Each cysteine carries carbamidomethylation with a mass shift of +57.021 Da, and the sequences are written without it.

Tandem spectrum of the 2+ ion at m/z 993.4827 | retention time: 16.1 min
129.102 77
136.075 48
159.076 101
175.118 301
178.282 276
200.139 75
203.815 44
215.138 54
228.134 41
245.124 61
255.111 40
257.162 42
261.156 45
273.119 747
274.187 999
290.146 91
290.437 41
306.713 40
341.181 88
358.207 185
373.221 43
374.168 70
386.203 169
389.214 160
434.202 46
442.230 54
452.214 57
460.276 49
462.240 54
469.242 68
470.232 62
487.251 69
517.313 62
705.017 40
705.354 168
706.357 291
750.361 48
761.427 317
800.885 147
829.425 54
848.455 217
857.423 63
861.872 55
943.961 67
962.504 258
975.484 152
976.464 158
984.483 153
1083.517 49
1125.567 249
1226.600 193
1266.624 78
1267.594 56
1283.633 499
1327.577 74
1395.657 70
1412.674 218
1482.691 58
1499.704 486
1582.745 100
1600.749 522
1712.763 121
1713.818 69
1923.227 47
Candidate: TGNITSEGTYNSPFKDVR, confident
Modified residues: none; Calculated mass: 1984.9490 Da; Intensity explained: 76%; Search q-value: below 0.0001; Protein match: Peroxisomal acyl-coenzyme A oxidase 3 (Acox3, Q9EPL9); Protein's organism: Mus musculus; Observed mass: 1984.951 Da; Stretches of unproven order: T1-G2, P13-F14
Fragment matches:
175.118: y1+ +R
274.187: y2+ +V
389.214: y3+ +D
517.313: y4+ +K
761.427: y6+ +PF
848.455: y7+ +S
962.504: y8+ +N
1125.567: y9+ +Y
1226.600: y10+ +T
1283.633: y11+ +G
1412.674: y12+ +E
1499.704: y13+ +S
750.361: y13++
1600.749: y14+ +T
800.885: y14++
1713.818: y15+ +I
857.423: y15++
159.076: b2+ +TG
273.119: b3+ +N
386.203: b4+ +I
487.251: b5+ +T
1712.763: b16+
257.162: y2-NH3+
1266.624: y11-NH3+
1395.657: y12-NH3+
1482.691: y13-NH3+
1582.745: y14-H2O+
255.111: b3-H2O+
469.242: b5-H2O+
245.124: a3+
358.207: a4+
984.483: parent-H2O++
200.139: int(NI-CO)
215.138: int(IT)
228.134: int(NI)
373.221: int(PFK)
136.075: imm. Y

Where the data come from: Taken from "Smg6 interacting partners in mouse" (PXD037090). Sample from Mus musculus. Sample conditions: material: chromatoid body from testis; genotype: Smg6 germ-cell conditional knockout (Ngn3-Cre); extract: DDX4 immunoprecipitation (chromatoid body isolation). Proteins were cut into peptides with trypsin. Instrument and fragmentation method: LTQ Orbitrap Elite, HCD.